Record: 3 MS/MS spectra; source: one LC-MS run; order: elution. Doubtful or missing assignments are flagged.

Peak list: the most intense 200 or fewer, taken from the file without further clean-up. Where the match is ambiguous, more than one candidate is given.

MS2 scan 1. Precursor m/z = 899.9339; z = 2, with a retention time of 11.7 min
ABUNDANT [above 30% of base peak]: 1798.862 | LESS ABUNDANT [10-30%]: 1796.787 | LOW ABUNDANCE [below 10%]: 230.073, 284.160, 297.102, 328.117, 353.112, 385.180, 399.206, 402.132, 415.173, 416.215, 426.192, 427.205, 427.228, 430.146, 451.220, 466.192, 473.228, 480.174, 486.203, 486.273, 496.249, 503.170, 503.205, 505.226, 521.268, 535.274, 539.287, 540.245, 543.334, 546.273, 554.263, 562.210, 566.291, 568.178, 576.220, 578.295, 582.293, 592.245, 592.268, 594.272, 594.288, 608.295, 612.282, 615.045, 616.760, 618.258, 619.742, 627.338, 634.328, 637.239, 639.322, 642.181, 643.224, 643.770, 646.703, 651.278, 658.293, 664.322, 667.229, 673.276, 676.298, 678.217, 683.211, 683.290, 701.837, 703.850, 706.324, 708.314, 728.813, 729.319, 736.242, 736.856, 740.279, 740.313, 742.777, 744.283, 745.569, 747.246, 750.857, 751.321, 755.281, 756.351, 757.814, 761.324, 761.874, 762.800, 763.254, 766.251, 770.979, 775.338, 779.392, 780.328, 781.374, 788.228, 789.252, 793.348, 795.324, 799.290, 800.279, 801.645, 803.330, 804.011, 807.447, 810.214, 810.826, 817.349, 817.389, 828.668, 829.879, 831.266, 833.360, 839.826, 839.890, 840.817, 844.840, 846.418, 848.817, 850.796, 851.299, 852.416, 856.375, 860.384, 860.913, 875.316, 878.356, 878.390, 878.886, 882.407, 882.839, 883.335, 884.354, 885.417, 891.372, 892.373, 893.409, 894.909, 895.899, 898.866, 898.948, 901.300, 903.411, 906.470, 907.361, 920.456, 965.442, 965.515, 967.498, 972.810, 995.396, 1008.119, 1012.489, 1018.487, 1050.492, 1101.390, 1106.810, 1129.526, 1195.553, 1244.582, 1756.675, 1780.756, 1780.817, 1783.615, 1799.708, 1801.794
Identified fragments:
592.268	y6+
1018.487	y10+
426.192	b4+
539.287	b5+ +I
781.374	b7+ +NQ
852.416	b8+ +A
965.515	b9+ +I
817.349	y8-NH3+
1129.526	y11-NH3+
521.268	b5-H2O+
1798.862	p+
Candidate: APQEINQAINQSASDGR
Est. probability: 0.60

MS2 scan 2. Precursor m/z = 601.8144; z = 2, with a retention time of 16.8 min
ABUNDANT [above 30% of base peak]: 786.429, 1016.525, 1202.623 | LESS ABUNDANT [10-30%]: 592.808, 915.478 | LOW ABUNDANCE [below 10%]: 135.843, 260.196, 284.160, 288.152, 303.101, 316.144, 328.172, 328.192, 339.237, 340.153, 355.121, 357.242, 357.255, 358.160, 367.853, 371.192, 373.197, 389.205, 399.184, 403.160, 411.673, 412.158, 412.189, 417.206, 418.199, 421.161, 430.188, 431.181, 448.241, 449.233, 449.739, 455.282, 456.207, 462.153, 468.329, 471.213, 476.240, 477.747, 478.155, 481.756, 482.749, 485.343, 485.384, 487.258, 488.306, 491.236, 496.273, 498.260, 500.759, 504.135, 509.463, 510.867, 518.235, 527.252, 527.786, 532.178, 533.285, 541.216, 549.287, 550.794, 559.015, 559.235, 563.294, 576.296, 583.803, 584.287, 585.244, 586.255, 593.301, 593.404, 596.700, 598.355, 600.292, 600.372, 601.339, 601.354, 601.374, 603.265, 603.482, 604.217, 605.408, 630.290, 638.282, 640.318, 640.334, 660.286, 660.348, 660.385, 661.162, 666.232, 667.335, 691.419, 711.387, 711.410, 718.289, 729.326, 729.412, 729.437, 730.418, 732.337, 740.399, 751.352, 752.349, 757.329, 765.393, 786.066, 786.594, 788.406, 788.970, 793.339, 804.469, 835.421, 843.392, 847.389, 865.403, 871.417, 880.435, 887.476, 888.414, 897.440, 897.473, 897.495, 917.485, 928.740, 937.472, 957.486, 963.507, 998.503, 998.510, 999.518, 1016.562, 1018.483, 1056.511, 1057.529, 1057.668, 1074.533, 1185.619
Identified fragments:
260.196	y2+ +LK
357.255	y3+ +P
485.343	y4+ +K
729.412	y6+ +ED
786.429	y7+ +G
915.478	y8+ +E
1016.525	y9+ +T
288.152	b3+ +SVT
417.206	b4+ +E
718.289	b7+ +GED
1056.511	b10+ +KPL
339.237	y3-H2O+
711.410	y6-H2O+
897.473	y8-H2O+
449.233	y8-H2O++
998.510	y9-H2O+
549.287	y10-H2O++
399.184	b4-H2O+
456.207	b5-H2O+
585.244	b6-H2O+
389.205	a4+
592.808	p-H2O++
593.301	p-NH3++
1202.623	p+
730.418	y6+ M+1
999.518	y9-H2O+ M+1
Candidate: SVTEGEDKPLK
Est. probability: 0.99

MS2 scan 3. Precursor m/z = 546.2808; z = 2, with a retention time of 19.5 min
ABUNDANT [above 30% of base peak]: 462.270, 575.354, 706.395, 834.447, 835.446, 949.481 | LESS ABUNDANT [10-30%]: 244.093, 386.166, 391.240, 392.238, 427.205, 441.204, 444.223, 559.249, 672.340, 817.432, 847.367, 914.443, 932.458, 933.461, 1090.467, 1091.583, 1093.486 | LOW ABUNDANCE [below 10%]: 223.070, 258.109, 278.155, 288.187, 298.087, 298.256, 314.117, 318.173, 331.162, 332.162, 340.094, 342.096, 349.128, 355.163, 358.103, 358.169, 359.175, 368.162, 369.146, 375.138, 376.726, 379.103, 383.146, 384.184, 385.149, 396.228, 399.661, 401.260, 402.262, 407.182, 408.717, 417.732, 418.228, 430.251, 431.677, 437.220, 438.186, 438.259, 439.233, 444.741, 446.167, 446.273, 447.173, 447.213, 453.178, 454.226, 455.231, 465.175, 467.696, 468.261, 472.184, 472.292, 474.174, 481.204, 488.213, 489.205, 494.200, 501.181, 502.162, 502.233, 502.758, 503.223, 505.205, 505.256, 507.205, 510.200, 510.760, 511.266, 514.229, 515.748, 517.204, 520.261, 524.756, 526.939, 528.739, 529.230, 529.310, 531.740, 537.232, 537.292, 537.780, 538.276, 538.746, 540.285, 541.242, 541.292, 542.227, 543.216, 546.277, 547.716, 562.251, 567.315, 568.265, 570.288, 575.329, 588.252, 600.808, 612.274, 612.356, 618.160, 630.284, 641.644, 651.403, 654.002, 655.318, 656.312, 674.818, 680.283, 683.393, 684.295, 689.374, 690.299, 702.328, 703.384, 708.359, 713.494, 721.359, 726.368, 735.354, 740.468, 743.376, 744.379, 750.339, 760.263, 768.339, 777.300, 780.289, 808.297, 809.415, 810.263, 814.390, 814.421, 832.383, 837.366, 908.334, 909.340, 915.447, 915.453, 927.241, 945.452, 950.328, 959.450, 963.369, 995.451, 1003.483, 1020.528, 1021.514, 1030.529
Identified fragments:
278.155	y2+ +MK
391.240	y3+ +L
462.270	y4+ +A
575.354	y5+ +L
288.187	y5++
706.395	y6+ +M
834.447	y7+ +Q
417.732	y7++
949.481	y8+ +D
1020.528	y9+ +A
510.760	y9++
258.109	b3+ +AAD
386.166	b4+ +Q
517.204	b5+ +M
630.284	b6+ +L
814.421	b8+ +AL
945.452	b9+ +M
689.374	y6-NH3+
817.432	y7-NH3+
932.458	y8-NH3+
1003.483	y9-NH3+
368.162	b4-H2O+
369.146	b4-NH3+
612.274	b6-H2O+
684.295	b7-NH3+
358.169	a4+
537.780	p-NH3++
546.277	p++
244.093	DQ internal
444.223	QMLA internal
446.167	ADQM internal
488.213	DQML internal
835.446	y7+ M+1
933.461	y8-NH3+ M+1
Candidate: AADQMLALMK
Est. probability: 0.99

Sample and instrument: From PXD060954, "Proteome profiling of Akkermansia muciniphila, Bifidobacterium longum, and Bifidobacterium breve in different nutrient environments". Derived from Akkermansia muciniphila ATCC BAA-835. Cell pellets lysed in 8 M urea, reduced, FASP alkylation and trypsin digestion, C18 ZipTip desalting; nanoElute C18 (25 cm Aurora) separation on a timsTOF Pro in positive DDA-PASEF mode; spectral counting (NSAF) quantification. Conditions of this sample: strain: ATCC BAA-835; treatment: monoculture; medium: BHI base medium; material: cell pellet; time: 24 h. The protein sample was treated with trypsin for digestion. Spectra from timsTOF Pro.